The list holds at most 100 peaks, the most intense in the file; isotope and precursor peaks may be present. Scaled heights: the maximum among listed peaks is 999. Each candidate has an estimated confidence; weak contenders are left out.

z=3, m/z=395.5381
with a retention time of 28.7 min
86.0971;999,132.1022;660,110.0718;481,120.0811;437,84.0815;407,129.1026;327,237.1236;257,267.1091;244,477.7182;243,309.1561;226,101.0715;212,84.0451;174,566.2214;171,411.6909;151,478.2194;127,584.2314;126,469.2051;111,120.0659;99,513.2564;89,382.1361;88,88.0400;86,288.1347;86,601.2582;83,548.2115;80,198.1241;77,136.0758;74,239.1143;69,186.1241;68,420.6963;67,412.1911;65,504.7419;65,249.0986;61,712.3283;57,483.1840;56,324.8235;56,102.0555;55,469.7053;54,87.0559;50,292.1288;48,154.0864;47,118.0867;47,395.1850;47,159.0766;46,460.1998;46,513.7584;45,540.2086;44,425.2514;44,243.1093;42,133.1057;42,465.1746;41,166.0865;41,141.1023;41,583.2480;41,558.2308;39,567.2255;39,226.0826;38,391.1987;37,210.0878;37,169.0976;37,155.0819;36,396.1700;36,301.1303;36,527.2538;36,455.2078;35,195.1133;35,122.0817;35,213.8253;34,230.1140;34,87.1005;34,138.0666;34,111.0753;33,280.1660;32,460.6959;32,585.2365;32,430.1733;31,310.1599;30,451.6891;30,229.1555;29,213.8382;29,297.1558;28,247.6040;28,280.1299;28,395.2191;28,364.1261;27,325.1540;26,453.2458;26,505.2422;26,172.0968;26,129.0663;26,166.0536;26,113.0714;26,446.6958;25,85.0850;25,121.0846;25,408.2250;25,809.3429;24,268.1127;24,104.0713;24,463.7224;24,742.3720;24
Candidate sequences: {"HEDTTKQNVL": "very strong"}
Modifications: none
Calculated mass: 1183.5833 Da
Explained intensity: 58%
Bonds covered: 8 of 9
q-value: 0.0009
Protein's organism: Homo sapiens
Precursor neutral mass: 1183.592 Da
Order not shown by the fragments: H1-E2
Identified fragments:
  132.1022 y1
  267.1091 b2
  382.1361 b3
  483.1840 b4
  584.2314 b5
  712.3283 b6
  420.6963 b7++
  477.7182 b8++
  527.2538 b9++
  249.0986 b2-H2O
  364.1261 b3-H2O
  465.1746 b4-H2O
  566.2214 b5-H2O
  411.6909 b7-H2O++
  469.2051 b8-NH3++
  239.1143 a2
  243.1093 int. QN
  84.0451 imm. E-H2O
  84.0815 imm. K-NH3
  86.0971 imm. L/I
  87.0559 imm. N
  88.0400 imm. D
  101.0715 imm. Q
  102.0555 imm. E
  110.0718 imm. H
  85.0850 imm. K-NH3 isotope
  87.1005 imm. L/I isotope
  111.0753 imm. H isotope
  133.1057 y1 isotope
  268.1127 b2 isotope
  412.1911 b7-H2O++ isotope
  469.7053 b8-NH3++ isotope
  478.2194 b8++ isotope
  567.2255 b5-H2O isotope
  585.2365 b5 isotope

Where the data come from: Material from Homo sapiens was analysed. Recorded for this sample: strain: HAP1; material: cultured cells; extract: HLA class I immunopeptides (W6/32 immunoprecipitation). Protease treatment was omitted before the peptides were measured. The peptide ions were fragmented by HCD; the mass spectrometer was Q Exactive HF.